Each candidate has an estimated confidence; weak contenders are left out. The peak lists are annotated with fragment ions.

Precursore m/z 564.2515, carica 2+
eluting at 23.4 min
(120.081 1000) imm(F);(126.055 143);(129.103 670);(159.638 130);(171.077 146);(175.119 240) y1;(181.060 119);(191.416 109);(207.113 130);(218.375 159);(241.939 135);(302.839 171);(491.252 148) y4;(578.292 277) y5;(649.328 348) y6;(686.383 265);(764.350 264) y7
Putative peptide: ESFDASTQSR
P(correct): 99%
Also possible: -
Modifications: none
Monoisotopic mass: 1126.4891 Da
Precursor error: -0.6 ppm
Matched intensity: 51%
Cleavage: one end was not made by the enzyme

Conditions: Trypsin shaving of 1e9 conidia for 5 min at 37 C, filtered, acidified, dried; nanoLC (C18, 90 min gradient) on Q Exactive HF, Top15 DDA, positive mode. Experimental condition: material: conidial surface peptides (trypsin shaving); medium: potato dextrose agar. Proteins were proteolysed with trypsin. Instrument = Q Exactive HF.